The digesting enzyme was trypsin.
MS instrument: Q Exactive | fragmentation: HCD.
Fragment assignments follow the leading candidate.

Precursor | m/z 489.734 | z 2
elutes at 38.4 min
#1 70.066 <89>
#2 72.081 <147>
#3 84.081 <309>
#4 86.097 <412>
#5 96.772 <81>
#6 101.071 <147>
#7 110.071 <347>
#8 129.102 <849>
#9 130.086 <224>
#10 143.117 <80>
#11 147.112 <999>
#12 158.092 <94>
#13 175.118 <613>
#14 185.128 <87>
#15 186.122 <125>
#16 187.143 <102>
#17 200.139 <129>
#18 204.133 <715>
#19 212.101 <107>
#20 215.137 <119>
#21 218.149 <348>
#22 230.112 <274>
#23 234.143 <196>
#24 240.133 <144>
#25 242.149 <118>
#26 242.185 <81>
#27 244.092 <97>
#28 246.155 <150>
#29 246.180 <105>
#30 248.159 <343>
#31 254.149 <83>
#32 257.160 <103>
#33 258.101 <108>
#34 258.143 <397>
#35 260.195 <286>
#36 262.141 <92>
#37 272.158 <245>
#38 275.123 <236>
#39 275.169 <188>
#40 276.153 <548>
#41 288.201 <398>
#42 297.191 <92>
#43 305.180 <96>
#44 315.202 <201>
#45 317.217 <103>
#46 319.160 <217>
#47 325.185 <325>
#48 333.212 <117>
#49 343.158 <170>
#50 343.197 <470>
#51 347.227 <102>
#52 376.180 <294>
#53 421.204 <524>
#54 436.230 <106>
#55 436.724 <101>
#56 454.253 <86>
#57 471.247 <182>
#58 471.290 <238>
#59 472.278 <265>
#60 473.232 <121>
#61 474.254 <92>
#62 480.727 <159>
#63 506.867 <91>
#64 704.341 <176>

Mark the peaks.
imm. P at 70.07; imm. K-NH3 at 84.08; imm. H at 110.07; y1-H2O at 129.10; y1-NH3 at 130.09; y1 at 147.11; y2-H2O at 258.14; b2 at 275.12; y2 at 276.15; b6-H2O++ at 343.16; y7++ at 421.20; y4 at 474.25; p-H2O++ at 480.73; y6 at 704.34

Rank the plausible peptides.
HHETPTEK, probability 0.99